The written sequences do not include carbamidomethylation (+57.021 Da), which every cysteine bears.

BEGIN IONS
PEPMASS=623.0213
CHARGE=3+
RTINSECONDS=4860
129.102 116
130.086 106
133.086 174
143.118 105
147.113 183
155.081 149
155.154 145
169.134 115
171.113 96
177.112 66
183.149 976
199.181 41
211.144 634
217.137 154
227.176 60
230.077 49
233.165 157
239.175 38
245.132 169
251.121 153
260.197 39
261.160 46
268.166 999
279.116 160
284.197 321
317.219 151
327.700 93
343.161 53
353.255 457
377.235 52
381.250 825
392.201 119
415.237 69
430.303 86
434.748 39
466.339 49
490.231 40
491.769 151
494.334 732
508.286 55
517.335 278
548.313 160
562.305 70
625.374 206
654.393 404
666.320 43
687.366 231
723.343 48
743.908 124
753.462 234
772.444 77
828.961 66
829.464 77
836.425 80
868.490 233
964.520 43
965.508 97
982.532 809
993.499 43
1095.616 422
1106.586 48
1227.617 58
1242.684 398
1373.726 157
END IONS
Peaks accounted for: 129.10 [y1-H2O] | 130.09 [y1-NH3] | 143.12 [int(GL-CO)] | 147.11 [y1] | 171.11 [int(GL)] | 183.15 [a2] | 199.18 [int(LL-CO)] | 211.14 [b2] | 217.14 [int(LM-CO)] | 227.18 [int(LL)] | 230.08 [int(ND)] | 233.17 [int(FI-CO)] | 245.13 [int(LM)] | 251.12 [int(MF-CO)] | 260.20 [y2] | 261.16 [int(FI)] | 268.17 [b3] | 279.12 [int(MF)] | 284.20 [int(GLL)] | 317.22 [y3] | 327.70 [y6++] | 343.16 [int(IND)] | 353.26 [a4] | 377.24 [y7++] | 381.25 [b4] | 392.20 [int(LMF)] | 415.24 [int(GLLM)] | 430.30 [y4] | 434.75 [y8++] | 466.34 [a5] | 490.23 [int(FIND)] | 491.77 [y9++] | 494.33 [b5] | 517.34 [y5] | 548.31 [y10++] | 625.37 [b6] | 654.39 [y6] | 687.37 [y12++] | 743.91 [y13++] | 753.46 [y7] | 772.44 [b7] | 828.96 [y15++] | 829.46 [y15++ 13C] | 868.49 [y8] | 964.52 [y9-H2O] | 965.51 [y9-NH3] | 982.53 [y9] | 1095.62 [y10] | 1242.68 [y11] | 1373.73 [y12]
Peptide call: [+26.0157]-IAGLLMFINDVHSLGLK
Posterior probability: 90%
Mods: an acetaldehyde adduct on the N-terminus
Monoisotopic mass: 1866.0437 Da
Bond coverage: 15 of 16
Protein: ABC transporter substrate-binding protein (H16_A3660, Q0K5K4)
Residues: 252-268
Taxon: Cupriavidus necator

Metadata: Origin (species): Cupriavidus necator H16. Sample conditions: strain: H16 (DSM 428); genome: GCA_000009285.2; material: whole cells; setting: chemostat steady state; medium: minimal medium, ammonium limitation (fructose carbon source); dilution rate: 0.25 per hour. Digest: trypsin. For these measurements the instrument was Q Exactive HF and fragmentation was done by HCD.